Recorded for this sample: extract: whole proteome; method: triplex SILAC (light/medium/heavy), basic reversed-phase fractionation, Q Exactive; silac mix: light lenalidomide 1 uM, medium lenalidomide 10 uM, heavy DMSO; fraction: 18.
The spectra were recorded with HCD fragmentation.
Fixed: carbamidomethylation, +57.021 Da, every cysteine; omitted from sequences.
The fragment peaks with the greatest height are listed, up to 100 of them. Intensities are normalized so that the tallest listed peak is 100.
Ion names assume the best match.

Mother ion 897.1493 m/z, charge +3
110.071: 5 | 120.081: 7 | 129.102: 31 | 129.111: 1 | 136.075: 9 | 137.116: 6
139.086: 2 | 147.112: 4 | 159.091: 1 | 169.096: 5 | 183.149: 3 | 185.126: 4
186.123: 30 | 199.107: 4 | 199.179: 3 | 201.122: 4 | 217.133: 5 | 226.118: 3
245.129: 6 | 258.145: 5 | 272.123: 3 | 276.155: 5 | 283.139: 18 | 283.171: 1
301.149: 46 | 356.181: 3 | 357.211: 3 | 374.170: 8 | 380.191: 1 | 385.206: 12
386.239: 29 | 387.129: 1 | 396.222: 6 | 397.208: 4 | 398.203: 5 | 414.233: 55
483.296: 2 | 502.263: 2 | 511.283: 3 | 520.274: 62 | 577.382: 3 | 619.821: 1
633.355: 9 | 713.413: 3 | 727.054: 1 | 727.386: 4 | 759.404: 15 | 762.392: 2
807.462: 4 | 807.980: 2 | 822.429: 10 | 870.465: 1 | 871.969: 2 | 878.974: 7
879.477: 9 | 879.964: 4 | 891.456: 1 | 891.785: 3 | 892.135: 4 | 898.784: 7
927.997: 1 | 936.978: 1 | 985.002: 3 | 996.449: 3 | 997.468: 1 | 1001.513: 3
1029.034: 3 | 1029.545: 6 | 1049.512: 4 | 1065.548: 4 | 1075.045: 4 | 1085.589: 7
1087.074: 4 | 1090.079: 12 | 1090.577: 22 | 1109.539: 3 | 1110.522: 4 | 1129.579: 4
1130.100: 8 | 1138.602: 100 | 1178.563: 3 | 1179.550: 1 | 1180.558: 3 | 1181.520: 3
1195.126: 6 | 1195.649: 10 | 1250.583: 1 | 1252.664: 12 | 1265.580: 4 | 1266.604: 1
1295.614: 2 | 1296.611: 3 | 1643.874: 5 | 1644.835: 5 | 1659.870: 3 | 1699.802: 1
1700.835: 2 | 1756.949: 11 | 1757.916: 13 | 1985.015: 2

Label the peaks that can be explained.
y1 +K at 147.112, y2 +E at 276.155, y4 +PF at 520.274, y5 +I at 633.355, y6 +E at 762.392, y8 +TW at 1049.512, y9 +E at 1178.563, y10 +S at 1265.580, y14 at 1699.802, y16++ +LR at 985.002, y18++ +PI at 1090.079, y19++ +P at 1138.602, y20++ +I at 1195.126, y21++ +D at 1252.664, b2 +GK at 186.123, b3 +D at 301.149, b4 +I at 414.233, b5 +P at 511.283, b18++ at 1029.034, b19++ +I at 1085.589, y1-H2O at 129.102, y2-H2O at 258.145, y4-H2O at 502.263, y19-H2O++ at 1129.579, y19-NH3++ at 1130.100, b2-NH3 at 169.096, b3-H2O at 283.139, b4-H2O at 396.222, b4-NH3 at 397.208, b4-NH3++ at 199.107, a4 at 386.239, prec-NH3+++ at 891.456, internal SL at 201.122, internal PF-CO at 217.133, internal PF at 245.129, internal KDI at 357.211, internal PFE at 374.170, internal PPILR at 577.382, immonium H at 110.071, immonium F at 120.081, immonium R at 129.111, immonium W at 159.091, prec-NH3+++ M+1 at 891.785, y18++ M+1 at 1090.577

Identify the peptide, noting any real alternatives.
GKDIPPILRPSLHSETWEIPFEK
Confidence: almost certain
Other possibilities: nothing close

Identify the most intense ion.
The m/z 1138.602 peak is y19++, meaning the last 19 residues (PPILRPSLHSETWEIPFEK), charge 2+.

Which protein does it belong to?
Integrin alpha-L (ITGAL, P20701), residues 747 to 769.